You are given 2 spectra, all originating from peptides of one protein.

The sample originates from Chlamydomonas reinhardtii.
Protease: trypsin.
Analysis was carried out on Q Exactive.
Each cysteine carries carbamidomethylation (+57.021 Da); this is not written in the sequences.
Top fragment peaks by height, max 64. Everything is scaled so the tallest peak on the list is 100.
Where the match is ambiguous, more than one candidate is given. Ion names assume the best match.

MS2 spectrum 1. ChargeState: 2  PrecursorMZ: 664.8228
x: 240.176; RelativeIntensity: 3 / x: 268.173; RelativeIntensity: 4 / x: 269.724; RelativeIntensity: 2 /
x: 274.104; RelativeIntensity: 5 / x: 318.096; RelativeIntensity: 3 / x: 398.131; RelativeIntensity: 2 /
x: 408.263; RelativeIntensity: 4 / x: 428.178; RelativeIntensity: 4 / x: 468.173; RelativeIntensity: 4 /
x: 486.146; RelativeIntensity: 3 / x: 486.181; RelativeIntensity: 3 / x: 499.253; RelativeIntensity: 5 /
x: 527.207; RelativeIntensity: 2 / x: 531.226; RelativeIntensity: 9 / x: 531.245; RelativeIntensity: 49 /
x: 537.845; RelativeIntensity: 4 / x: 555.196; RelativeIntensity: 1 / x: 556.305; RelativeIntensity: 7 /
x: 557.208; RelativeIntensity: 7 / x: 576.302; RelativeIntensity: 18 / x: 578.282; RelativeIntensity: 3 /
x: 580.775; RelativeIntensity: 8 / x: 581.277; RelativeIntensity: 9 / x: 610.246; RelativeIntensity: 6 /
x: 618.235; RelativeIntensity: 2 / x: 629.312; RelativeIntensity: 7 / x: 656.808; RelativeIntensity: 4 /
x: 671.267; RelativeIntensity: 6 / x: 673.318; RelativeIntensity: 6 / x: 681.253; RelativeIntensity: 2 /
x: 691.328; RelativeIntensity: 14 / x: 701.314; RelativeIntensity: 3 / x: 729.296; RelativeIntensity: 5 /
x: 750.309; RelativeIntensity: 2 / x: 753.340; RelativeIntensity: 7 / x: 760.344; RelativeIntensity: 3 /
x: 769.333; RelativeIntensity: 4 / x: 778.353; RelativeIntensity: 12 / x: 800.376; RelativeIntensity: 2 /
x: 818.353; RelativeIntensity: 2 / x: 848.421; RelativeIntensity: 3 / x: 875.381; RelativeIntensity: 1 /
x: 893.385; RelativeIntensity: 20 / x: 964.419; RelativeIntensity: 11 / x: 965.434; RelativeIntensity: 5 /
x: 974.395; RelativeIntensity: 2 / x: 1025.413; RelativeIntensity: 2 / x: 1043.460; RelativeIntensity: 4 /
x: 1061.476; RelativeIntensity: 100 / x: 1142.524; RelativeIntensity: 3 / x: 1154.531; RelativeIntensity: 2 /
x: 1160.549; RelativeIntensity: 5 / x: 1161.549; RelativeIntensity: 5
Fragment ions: y6 = 576.302, y7 = 691.328, y8 = 778.353, y9 = 893.385, y10 = 964.419, y11 = 1061.476, y11²⁺ = 531.245, y12 = 1160.549, y12²⁺ = 580.775, y13²⁺ = 629.312, b8 = 753.340, y7-H2O = 673.318, y8-H2O = 760.344, y9-H2O = 875.381, y11-H2O = 1043.460, y12-H2O = 1142.524, int(ADS) = 274.104, int(DSN[Deamidated]) = 318.096, int(PADSN[Deamidated]) = 486.181, y12²⁺+i = 581.277, y12+i = 1161.549
First choice: APVPADSN[Deamidated]SGVGEK
Confidence: almost certain

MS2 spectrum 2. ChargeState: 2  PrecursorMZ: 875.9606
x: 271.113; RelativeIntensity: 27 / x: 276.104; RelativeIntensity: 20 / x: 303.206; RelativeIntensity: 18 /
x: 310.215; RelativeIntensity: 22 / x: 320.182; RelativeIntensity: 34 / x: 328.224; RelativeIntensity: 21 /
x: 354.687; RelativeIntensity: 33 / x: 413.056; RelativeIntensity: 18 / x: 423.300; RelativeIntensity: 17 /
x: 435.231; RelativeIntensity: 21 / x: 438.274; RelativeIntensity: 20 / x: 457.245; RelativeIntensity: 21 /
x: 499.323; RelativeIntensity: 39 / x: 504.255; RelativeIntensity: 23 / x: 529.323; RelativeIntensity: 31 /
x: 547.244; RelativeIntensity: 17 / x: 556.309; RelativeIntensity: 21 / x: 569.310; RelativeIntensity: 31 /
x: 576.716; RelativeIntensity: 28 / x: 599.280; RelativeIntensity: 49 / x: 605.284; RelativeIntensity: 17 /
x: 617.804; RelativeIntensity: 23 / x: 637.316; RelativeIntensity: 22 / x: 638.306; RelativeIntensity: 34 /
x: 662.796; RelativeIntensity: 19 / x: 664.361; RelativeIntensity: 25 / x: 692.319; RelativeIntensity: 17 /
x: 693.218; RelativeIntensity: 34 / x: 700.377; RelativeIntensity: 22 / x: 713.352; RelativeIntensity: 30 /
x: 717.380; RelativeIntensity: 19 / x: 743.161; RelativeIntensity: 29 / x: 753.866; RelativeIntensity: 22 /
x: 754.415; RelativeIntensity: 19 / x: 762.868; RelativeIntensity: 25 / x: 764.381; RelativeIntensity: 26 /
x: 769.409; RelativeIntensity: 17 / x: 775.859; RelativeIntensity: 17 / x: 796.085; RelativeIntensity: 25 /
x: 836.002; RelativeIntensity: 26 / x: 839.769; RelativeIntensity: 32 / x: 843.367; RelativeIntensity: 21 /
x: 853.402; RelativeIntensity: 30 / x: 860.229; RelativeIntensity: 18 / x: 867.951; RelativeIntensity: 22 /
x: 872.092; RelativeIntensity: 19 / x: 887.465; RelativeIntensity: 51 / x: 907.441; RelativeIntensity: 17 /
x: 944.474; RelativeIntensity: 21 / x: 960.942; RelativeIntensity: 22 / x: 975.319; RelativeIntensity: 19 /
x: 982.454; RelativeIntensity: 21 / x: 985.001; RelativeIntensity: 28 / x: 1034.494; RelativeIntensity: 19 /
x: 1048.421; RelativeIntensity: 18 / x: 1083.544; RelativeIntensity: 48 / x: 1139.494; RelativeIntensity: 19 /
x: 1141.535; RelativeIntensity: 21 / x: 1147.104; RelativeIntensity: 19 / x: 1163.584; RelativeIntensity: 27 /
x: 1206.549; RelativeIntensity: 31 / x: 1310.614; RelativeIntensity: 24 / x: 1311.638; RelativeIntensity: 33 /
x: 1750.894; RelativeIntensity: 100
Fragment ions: y3 = 303.206, y5 = 499.323, y8 = 887.465, y10 = 1163.584, y11 = 1310.614, y13²⁺ = 762.868, b3 = 328.224, b6 = 717.380, b9 = 1139.494, y13-H2O²⁺ = 753.866, b3-H2O = 310.215, b4-H2O = 423.300
First choice: LLTLM[Oxidation]EFN[Deamidated]CLPVVGK
Confidence: highly likely

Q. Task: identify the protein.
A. Uncharacterized protein (CHLRE_02g077200v5, A0A2K3E093).

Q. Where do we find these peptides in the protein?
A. LLTLMEFNCLPVVGK (119-133), APVPADSNSGVGEK (216-229).

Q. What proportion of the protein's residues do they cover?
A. The peptides include 29 of the 273 residues of the protein (11%).